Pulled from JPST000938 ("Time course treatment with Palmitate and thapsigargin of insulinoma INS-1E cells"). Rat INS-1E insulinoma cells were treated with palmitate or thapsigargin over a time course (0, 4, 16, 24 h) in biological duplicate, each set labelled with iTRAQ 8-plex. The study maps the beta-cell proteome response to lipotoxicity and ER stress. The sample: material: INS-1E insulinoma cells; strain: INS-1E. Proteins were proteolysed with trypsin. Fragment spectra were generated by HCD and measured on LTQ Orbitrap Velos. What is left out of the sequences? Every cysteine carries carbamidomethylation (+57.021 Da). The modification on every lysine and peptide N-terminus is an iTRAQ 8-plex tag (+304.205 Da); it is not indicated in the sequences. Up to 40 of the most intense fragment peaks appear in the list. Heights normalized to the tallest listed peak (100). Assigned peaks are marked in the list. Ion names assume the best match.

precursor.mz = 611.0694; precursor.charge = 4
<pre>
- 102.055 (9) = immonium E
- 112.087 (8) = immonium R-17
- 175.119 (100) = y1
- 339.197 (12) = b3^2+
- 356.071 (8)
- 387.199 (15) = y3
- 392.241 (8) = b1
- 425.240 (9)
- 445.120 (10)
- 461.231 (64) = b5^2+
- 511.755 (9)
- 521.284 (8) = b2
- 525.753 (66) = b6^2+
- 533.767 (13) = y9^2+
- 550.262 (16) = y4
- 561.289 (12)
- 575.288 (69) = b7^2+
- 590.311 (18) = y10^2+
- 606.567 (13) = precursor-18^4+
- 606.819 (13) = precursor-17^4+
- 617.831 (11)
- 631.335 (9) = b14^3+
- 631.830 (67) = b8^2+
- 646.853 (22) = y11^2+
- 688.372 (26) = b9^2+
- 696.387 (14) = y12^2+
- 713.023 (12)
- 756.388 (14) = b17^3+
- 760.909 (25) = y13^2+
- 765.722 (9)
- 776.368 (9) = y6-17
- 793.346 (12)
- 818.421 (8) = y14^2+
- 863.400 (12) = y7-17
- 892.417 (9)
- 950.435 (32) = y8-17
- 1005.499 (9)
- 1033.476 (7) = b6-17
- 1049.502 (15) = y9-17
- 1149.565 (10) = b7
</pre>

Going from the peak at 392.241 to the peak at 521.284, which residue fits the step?
The gap comes to 129.043. The residue that fits is glutamate (E), residue mass 129.043.

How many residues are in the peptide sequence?
The peptide is 18 residues long.

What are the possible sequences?
SEREDEVLLVSSSRYPDR
Est. probability: 99%
Other candidates: -